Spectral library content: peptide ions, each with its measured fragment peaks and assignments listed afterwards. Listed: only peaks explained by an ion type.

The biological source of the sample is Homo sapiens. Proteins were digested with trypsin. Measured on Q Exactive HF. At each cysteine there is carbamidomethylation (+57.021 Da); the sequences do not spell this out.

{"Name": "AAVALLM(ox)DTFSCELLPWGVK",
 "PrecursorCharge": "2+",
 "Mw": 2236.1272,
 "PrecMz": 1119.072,
 "ms2": [[147.113, 2.6, "y1"], [242.149, 25.8, "b3"], [284.137, 3.5, "int(PW)"], [284.196, 5.1, "int(VAL)"], [285.191, 4.2, "y3-H2O"], [303.203, 16.7, "y3"], [313.187, 29.4, "b4"], [341.161, 5.4, "int(PWG)"], [355.234, 3.9, "int(AVAL)"], [398.276, 8.8, "a5"], [426.273, 17.2, "b5"], [440.226, 14.2, "int(PWGV)"], [539.350, 5.1, "b6"], [586.335, 100.0, "y5"], [699.419, 12.6, "y6"], [812.502, 3.5, "y7"], [1101.574, 4.4, "y9"], [1188.603, 9.1, "y10"], [1551.751, 5.7, "y13"]]}
Probability correct: 0.99

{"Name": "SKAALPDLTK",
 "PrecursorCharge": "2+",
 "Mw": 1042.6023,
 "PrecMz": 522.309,
 "ms2": [[129.102, 100.0, "y1-H2O"], [130.086, 2.9, "y1-NH3"], [147.113, 16.5, "y1"], [198.123, 2.7, "b2-H2O"], [199.107, 3.0, "b2-NH3"], [216.133, 12.2, "b2"], [248.161, 3.1, "y2"], [269.160, 3.2, "b3-H2O"], [287.173, 2.7, "b3"], [326.171, 7.7, "int(LPD)"], [361.243, 3.5, "y3"], [427.219, 2.1, "int(PDLT)"], [573.325, 24.2, "y5"], [686.409, 6.6, "y6"], [757.441, 7.3, "y7"], [828.481, 23.5, "y8"]]}
Probability correct: 0.99

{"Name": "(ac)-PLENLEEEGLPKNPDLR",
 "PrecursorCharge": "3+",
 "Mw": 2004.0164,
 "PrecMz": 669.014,
 "ms2": [[102.056, 4.2, "E immonium"], [112.076, 100.0, "a1"], [175.119, 15.6, "y1"], [225.160, 34.7, "a2"], [226.156, 14.2, "int(PK)"], [235.144, 6.4, "b2-H2O"], [243.134, 5.1, "int(LE)"], [244.092, 4.5, "int(EN)"], [253.155, 16.6, "b2"], [288.202, 92.8, "y2"], [340.196, 6.0, "int(PKN)"], [357.177, 6.4, "int(LEN)"], [420.240, 12.7, "y7++"], [500.279, 13.1, "y4"], [591.311, 3.9, "b5-H2O"], [609.323, 5.7, "b5"], [614.321, 19.0, "y5"], [742.418, 3.8, "y6"], [812.419, 4.7, "y14++"], [839.473, 70.5, "y7"], [876.935, 5.7, "y15++"], [1009.566, 6.8, "y9"], [1138.624, 5.0, "y10"], [1396.687, 4.0, "y12"]]}
Probability correct: 0.99

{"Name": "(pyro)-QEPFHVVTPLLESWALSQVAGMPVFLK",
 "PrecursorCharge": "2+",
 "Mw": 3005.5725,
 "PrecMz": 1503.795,
 "ms2": [[110.072, 31.2, "H immonium"], [129.102, 5.7, "y1-H2O"], [130.086, 2.3, "y1-NH3"], [147.113, 6.6, "y1"], [159.091, 8.0, "W immonium"], [169.133, 9.8, "int(PV-CO)"], [197.128, 16.4, "int(PV)"], [237.134, 4.7, "int(HV)"], [260.196, 6.9, "y2"], [338.134, 2.5, "b3"], [344.196, 20.1, "int(PVF)"], [382.188, 2.3, "int(PFH)"], [407.266, 21.1, "y3"], [437.250, 2.1, "int(HVVT)"], [453.266, 4.1, "int(PLLE)"], [457.279, 6.1, "int(PVFL)"], [481.252, 2.4, "int(PFHV)"], [580.320, 2.1, "int(PFHVV)"], [594.266, 43.5, "a5"], [603.387, 61.1, "y5"], [622.261, 100.0, "b5"], [693.336, 23.0, "a6"], [721.330, 57.8, "b6"], [791.445, 14.2, "y7"], [815.393, 4.3, "b14-NH3++"], [820.398, 40.6, "b7"], [859.425, 3.9, "b15++"], [862.482, 14.1, "y8"], [903.435, 36.2, "b8-H2O"], [921.444, 14.9, "b8"], [961.548, 6.1, "y9"], [1131.579, 5.1, "b10"], [1132.573, 5.5, "b10 isotope"], [1176.658, 7.9, "y11"], [1244.658, 5.0, "b11"], [1360.754, 4.4, "y13"], [1373.709, 7.4, "b12"], [1443.701, 4.3, "b13-NH3"], [1717.842, 4.7, "b15"], [1718.839, 5.5, "b15 isotope"]]}
Probability correct: 0.99